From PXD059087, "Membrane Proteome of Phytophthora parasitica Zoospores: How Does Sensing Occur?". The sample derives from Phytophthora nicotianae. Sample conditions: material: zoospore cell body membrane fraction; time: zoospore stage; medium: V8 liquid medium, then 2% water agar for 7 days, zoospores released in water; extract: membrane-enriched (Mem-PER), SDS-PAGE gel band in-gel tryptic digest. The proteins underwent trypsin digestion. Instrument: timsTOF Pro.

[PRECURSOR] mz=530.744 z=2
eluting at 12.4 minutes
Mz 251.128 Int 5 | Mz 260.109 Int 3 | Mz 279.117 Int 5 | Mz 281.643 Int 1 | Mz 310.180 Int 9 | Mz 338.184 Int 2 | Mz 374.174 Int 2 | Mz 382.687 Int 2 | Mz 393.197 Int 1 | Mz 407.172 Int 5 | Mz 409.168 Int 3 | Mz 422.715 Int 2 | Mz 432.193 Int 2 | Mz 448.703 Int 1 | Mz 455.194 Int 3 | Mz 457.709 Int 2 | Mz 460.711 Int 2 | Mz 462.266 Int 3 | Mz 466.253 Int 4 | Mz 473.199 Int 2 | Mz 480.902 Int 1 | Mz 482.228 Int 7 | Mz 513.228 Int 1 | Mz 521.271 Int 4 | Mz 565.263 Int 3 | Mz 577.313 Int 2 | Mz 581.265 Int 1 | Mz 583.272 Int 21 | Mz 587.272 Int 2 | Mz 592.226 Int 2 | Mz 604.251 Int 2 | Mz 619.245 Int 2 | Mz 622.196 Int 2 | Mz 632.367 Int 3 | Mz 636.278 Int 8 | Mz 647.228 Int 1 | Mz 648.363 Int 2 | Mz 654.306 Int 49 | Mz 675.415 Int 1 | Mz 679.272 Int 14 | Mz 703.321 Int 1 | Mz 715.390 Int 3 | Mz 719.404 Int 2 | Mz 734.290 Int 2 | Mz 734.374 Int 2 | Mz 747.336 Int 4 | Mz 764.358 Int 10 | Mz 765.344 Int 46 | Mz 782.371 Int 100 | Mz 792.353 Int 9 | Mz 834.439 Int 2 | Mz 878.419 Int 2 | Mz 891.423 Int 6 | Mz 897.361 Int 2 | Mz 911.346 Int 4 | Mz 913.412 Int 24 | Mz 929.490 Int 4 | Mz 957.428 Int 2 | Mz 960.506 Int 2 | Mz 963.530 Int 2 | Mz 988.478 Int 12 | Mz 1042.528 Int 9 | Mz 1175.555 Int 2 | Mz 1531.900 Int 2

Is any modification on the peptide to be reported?
No reportable modification.

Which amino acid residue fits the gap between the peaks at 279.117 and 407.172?
Measured gap 128.055 versus residue mass 128.059: a match to glutamine (Q).

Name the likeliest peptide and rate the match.
FMQATGDYK
Confidence in the match: 0.99
Runners-up: nothing close

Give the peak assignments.
260.109 is int(MQ), 279.117 is b2, 310.180 is y2, 382.687 is y7-H2O^2+, 407.172 is b3, 432.193 is int(MQAT), 448.703 is y8-NH3^2+, 482.228 is y4, 565.263 is y5-H2O, 583.272 is y5, 619.245 is b6-NH3, 636.278 is b6, 654.306 is y6, 734.290 is b7-NH3, 764.358 is y7-H2O, 765.344 is y7-NH3, 782.371 is y7, 897.361 is b8-NH3, 913.412 is y8

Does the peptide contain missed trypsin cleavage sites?
None present.